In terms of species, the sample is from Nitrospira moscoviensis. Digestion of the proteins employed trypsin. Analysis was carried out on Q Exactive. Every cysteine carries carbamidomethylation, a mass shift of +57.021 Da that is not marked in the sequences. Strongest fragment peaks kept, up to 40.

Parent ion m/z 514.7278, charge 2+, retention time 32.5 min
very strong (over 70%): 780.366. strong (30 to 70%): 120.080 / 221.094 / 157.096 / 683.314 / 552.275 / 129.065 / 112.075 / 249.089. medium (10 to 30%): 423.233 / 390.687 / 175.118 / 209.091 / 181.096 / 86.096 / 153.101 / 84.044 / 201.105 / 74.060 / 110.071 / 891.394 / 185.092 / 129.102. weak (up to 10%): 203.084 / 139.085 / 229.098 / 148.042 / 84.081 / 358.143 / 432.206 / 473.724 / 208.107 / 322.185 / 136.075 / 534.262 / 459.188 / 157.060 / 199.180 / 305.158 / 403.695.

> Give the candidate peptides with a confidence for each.
1. M[Oxidation]TPMETFR: 99%

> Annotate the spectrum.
{"imm T": 74.060, "imm E-H2O": 84.044, "imm F": 120.080, "y1": 175.118, "b2-CH4SO": 185.092, "internal PM-CO": 201.105, "a2": 221.094, "internal PM": 229.098, "b2": 249.089, "y2-NH3": 305.158, "y2": 322.185, "internal PME": 358.143, "y6++": 390.687, "y3": 423.233, "y7-H2O++": 432.206, "internal TPME": 459.188, "y4-H2O": 534.262, "y4": 552.275, "y5": 683.314, "y6": 780.366}

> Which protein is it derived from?
Heat shock protein, Hsp20 family (NITMOv2_2172, A0A0K2GCK4), residues 6 to 13.

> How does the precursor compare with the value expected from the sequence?
The deviation from the calculated m/z of 514.7306 is -5.5 ppm.

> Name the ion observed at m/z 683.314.
The peak at m/z 683.314 is assigned to y5, which represents the last 5 residues (METFR), charge 1+.

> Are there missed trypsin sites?
The peptide contains none.